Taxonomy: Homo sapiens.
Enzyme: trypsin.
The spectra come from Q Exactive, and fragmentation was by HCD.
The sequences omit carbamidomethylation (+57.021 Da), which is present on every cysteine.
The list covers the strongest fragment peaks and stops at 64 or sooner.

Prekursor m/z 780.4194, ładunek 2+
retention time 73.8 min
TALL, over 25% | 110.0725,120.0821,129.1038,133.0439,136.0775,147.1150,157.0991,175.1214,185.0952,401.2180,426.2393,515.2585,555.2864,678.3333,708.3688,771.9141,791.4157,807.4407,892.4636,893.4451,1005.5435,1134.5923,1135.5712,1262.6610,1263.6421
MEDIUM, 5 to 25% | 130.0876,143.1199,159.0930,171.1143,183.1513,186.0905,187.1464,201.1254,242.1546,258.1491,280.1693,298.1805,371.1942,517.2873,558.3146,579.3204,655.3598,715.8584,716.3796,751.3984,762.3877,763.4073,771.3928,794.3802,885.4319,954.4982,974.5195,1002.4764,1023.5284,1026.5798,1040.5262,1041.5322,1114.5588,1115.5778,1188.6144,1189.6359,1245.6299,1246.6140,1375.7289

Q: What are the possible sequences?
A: SPLQELTLYNPER
Certainty: almost certain
Alternatives: -

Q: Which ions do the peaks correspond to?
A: y9 (1134.5923); y7 (892.4636); imm. Y (136.0775); y10 (1262.6610); y8 (1005.5435); b2 (185.0952); y5 (678.3333); y6 (791.4157); y1 (175.1214); a2 (157.0991); y3 (401.2180); b4 (426.2393); precursor-NH3++ (771.9141); y4 (515.2585); b5 (555.2864); y11 (1375.7289); int. LQ (242.1546); b3 (298.1805); y10-NH3 (1245.6299); int. LQE (371.1942); b3-H2O (280.1693); b7-H2O (751.3984)